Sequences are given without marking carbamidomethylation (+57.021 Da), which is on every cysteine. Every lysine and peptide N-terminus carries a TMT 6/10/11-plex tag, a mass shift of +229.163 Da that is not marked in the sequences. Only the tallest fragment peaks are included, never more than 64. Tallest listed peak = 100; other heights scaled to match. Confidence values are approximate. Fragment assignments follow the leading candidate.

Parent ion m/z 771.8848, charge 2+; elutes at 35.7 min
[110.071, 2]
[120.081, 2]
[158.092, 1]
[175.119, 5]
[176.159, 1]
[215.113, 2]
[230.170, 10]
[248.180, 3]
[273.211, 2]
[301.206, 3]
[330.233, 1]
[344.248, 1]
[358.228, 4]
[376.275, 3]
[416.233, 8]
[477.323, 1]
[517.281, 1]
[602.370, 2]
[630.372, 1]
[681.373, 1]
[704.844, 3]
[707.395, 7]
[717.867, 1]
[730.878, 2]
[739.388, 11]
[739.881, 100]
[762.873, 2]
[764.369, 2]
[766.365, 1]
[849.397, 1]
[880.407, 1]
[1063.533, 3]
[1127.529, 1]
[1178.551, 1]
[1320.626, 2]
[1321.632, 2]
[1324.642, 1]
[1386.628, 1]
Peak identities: 739.881: precursor-CH4SO++ | 230.170: tag ion | 416.233: b2 | 175.119: y1 | 1063.533: y10-CH4SO | 301.206: b1 | 762.873: precursor-H2O++ | 273.211: a1 | 120.081: Imm-F | 215.113: y2-NH3 | 766.365: y7 | 158.092: y1-NH3 | 517.281: b3 | 849.397: y8-CH4SO | 1127.529: y10
Leading candidate: ADTLM(+15.99)GCFGLGR, 99%
Mods: oxidation on M5 | Chemical formula: C62[13C]4H108N17[15N]O20S2 | Calculated monoisotopic mass: 1541.7533 Da | Matched intensity: 72% | Cleavages seen: 5 of 11 | Protein match: Glycine--tRNA ligase beta subunit (glyS, A0A6M4X901) | Species: Oceanidesulfovibrio marinus

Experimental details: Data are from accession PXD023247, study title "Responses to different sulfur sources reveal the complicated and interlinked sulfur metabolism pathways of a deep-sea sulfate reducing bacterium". Source organism: Oceanidesulfovibrio marinus. Sample conditions: run type: fraction series; strain: CS1; material: cells. The proteins had been digested by trypsin. The instrument was Q Exactive Plus, and the fragmentation method was HCD.